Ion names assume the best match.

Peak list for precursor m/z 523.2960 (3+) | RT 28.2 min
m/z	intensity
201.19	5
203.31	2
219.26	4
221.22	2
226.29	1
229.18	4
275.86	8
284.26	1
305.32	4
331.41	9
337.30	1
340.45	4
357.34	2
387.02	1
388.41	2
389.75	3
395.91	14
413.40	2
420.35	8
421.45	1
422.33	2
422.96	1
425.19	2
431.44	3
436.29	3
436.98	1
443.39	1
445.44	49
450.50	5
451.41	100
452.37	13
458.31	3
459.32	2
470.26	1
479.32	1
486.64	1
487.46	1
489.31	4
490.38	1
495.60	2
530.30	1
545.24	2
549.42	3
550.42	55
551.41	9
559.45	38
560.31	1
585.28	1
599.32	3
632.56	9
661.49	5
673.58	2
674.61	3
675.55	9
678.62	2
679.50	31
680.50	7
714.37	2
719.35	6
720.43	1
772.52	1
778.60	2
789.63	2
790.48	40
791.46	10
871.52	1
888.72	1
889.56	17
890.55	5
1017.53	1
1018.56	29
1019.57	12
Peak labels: 275.86 y2^2, 340.45 y3^2, 389.75 y4^2, 395.91 b5^2, 420.35 b1, 421.45 b1 isotope, 436.29 b6-18^2, 445.44 b6^2, 451.41 y1, 452.37 y1 isotope, 489.31 b2-18, 490.38 b2-18 isotope, 550.42 y2, 551.41 y2 isotope, 559.45 b8^2, 661.49 y3-18, 679.50 y3, 680.50 y3 isotope, 719.35 b4, 720.43 b4 isotope, 778.60 y4, 790.48 b5, 791.46 b5 isotope, 889.56 b6, 890.55 b6 isotope, 1018.56 b7, 1019.57 b7 isotope
Matches:
#1 (itraq8)-DSPDAVEVK(itraq8) (confident, 99%)
Modified residues: an iTRAQ 8-plex tag on the N-terminus and an iTRAQ 8-plex tag on K9
Theoretical neutral mass: 1566.8715 Da
Error: -3.4 ppm
Bonds covered: 6 of 8
Order not shown by the fragments: S2-D4

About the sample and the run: Sample origin: Rattus rattus. Sample details: material: INS-1E insulinoma cells; strain: INS-1E. Peptides were produced with trypsin as the protease. Data were collected with CID fragmentation on LTQ Orbitrap Velos. Expect fragment mass errors of up to 0.5 m/z.